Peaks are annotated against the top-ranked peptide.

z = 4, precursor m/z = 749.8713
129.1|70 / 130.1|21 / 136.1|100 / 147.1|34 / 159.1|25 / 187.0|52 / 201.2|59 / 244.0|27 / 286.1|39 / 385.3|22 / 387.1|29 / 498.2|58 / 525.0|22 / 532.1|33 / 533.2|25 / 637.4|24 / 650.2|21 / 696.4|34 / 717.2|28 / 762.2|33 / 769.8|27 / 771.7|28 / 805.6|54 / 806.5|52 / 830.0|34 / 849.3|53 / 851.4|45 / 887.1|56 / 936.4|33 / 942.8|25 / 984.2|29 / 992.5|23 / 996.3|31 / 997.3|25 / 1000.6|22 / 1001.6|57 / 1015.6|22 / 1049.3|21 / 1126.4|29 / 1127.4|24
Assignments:
mz,ion
147.1,y1 +K
532.1,y5
762.2,y7 +TE
849.3,y8 +S
996.3,y9 +F
385.3,b3 +DIR
498.2,b4 +I
696.4,b6 +PT
1126.4,b11
769.8,b15++
805.6,b16++ +A
887.1,b17++ +Y
129.1,y1-H2O
244.0,y2-NH3
201.2,a2
936.4,b18++ or y17++
992.5,b19-NH3++ or b19-H2O++
136.1,Imm-Y
1127.4,b11 M+1
First choice: DIRIPTGNDGSNKGIAYVEFSTEAEANK
Estimated confidence: 0.90
Not ruled out: -
Modifications: none | Calculated monoisotopic mass: 2995.4523 Da | Mass error: +1.3 ppm | Cleavages seen: 12 of 27 | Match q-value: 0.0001 | Measured neutral mass: 2995.456 Da | Residues whose order the peaks leave open: D1-R3, P5-T6, G7-S11, N12-I15, V18-E19, T22-E23, A24-N27

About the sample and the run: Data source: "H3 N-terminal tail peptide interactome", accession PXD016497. Sample: Xenopus laevis. The sample: material: egg extract; extract: biotinylated H3.3 N-terminal tail peptide pull-down, streptavidin beads. Peptides were generated by digestion with trypsin. MS/MS on Orbitrap Fusion, fragmentation by HCD. Low-resolution MS/MS; allow 0.5 m/z on fragment masses.